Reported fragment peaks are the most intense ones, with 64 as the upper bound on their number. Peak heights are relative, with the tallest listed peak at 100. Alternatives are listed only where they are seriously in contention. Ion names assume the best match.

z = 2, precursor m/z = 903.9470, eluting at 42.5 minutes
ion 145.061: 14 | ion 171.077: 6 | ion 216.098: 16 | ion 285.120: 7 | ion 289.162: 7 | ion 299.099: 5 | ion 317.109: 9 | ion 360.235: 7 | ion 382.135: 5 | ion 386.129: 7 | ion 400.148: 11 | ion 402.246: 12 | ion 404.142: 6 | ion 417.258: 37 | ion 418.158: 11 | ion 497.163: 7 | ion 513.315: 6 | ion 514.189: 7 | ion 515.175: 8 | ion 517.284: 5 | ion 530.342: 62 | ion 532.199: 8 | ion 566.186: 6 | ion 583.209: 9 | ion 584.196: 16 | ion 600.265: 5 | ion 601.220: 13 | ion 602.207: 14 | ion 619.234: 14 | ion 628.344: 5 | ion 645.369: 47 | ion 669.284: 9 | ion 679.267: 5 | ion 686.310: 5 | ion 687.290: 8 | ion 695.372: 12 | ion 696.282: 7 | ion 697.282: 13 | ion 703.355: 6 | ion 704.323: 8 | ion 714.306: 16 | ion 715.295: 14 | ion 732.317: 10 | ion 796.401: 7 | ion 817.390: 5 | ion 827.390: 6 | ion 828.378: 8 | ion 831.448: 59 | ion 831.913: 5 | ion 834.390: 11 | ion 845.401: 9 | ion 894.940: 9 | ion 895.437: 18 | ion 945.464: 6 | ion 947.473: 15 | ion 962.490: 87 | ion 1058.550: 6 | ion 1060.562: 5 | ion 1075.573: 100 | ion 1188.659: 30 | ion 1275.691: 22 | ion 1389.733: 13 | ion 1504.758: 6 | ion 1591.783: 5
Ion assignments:
360.235	y3
417.258	y4
530.342	y5
645.369	y6
831.448	y7
962.490	y8
1075.573	y9
1188.659	y10
1275.691	y11
1389.733	y12
695.372	y12^2+
1504.758	y13
1591.783	y14
796.401	y14^2+
831.913	y15^2+
145.061	b2
216.098	b3
418.158	b5
532.199	b6
619.234	b7
732.317	b8
845.401	b9
513.315	y5-NH3
628.344	y6-NH3
945.464	y8-NH3
1058.550	y9-NH3
285.120	b4-H2O
400.148	b5-H2O
514.189	b6-H2O
515.175	b6-NH3
601.220	b7-H2O
602.207	b7-NH3
714.306	b8-H2O
715.295	b8-NH3
827.390	b9-H2O
828.378	b9-NH3
704.323	a8
894.940	prec-H2O^2+
895.437	prec-NH3^2+
299.099	internal SDN-H2O
317.109	internal SDN
404.142	internal SDNS
Possible identities:
1. SGASDNSIIMWDIGGRK	confident
Formula: C76H123N23O26S; Monoisotopic mass: 1805.8730 Da; Measured neutral mass: 1805.879 Da; Order not shown by the fragments: S1-G2, G15-K17

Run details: Biological source: Homo sapiens. Spectra were acquired by HCD fragmentation.